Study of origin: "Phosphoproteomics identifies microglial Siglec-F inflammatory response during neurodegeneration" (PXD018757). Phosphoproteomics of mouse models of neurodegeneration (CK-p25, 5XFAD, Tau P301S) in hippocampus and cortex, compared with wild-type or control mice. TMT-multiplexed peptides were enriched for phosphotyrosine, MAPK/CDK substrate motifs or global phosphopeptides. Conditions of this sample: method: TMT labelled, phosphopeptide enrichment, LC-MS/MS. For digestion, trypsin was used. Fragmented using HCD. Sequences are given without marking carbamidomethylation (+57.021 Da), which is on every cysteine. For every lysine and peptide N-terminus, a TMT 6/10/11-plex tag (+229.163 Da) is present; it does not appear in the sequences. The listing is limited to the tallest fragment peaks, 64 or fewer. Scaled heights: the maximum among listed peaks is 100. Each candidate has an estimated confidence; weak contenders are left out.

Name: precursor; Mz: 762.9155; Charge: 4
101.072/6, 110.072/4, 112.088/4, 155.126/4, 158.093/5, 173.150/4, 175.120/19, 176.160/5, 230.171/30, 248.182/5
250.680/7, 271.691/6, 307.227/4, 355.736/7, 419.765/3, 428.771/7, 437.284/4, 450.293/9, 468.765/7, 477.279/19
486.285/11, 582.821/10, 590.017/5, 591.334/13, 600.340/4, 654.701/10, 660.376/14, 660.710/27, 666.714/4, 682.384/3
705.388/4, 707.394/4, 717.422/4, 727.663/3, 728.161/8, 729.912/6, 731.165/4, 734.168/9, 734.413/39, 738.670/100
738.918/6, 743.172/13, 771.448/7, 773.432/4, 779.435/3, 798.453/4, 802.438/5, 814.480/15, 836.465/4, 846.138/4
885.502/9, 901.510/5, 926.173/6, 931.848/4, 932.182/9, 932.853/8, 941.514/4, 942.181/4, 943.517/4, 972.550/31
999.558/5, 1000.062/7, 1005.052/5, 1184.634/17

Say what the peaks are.
ion	m/z
y1 +R	175.120
y6	717.422
y7 +P	814.480
y8 +S	901.510
y9 +A	972.550
y11 +PD	1184.634
y12²⁺ +K	771.448
y14²⁺ +VE	885.502
y16²⁺ +LD	999.558
y16³⁺	666.714
b2²⁺ +RR	271.691
b12³⁺	654.701
y1-NH3	158.093
b4-H3PO4²⁺	355.736
b5-H3PO4²⁺	419.765
b6-H3PO4²⁺	477.279
b8-H3PO4²⁺	591.334
b10-H3PO4²⁺	705.388
Q immonium	101.072
R-NH3 immonium	112.088
cleaved tag	230.171
y16²⁺ iso1	1000.062

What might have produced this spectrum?
RRVS[Phospho]QDLDVEKPDASPTSLQLR
Confidence: 99%

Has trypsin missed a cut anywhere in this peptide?
missed=2; after R1 and R2.

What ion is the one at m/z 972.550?
The ion y9 accounts for m/z 972.550: the last 9 residues (ASPTSLQLR), charge 1+.

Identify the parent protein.
SAM and SH3 domain-containing protein 1 (Sash1, P59808), residues 80 to 101.